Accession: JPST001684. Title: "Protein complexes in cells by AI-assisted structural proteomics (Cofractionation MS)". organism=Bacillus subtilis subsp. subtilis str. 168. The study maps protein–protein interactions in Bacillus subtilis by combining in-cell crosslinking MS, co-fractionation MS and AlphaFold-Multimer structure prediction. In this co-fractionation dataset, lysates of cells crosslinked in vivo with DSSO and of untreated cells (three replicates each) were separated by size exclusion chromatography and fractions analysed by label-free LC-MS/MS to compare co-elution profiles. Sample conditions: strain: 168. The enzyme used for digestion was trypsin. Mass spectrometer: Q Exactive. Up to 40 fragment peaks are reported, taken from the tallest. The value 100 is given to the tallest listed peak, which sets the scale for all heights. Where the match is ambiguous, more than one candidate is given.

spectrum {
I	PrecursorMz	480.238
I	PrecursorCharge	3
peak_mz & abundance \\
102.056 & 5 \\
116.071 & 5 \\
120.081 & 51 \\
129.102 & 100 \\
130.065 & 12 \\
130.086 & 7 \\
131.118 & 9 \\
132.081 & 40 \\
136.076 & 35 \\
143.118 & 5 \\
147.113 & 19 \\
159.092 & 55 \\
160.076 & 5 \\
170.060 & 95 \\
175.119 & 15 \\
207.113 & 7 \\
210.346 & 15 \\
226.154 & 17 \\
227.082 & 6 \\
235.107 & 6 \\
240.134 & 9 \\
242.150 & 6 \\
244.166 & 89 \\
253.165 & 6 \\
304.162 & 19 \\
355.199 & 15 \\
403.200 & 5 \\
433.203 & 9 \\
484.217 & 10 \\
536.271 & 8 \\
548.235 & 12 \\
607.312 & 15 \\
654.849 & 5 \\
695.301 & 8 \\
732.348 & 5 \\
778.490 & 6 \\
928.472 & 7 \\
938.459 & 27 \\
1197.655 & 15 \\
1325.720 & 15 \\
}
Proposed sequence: WGEKPSFAYEPK
Match confidence: 0.90
Not ruled out: none in contention
Elemental formula: C69H95N15O19
Theoretical neutral mass: 1437.6929 Da
Share of listed intensity explained: 62%
Backbone bonds with an ion: 5 of 11
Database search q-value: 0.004
Taxon: Bacillus subtilis
Measured neutral mass: 1437.692 Da
Order taken from the database: W1-K4, P5-F7, Y9-E10
Annotation: 102.056 imm(E), 120.081 imm(F), 129.102 y1-H2O, 130.086 y1-NH3, 136.076 imm(Y), 147.113 y1, 159.092 imm(W), 207.113 int SF-CO, 226.154 y2-H2O, 235.107 int SF, 244.166 y2, 304.162 y5^2+, 355.199 y3-H2O, 403.200 int PSFA, 484.217 b4-NH3, 536.271 y4, 607.312 y5, 695.301 int PSFAYE, 938.459 y8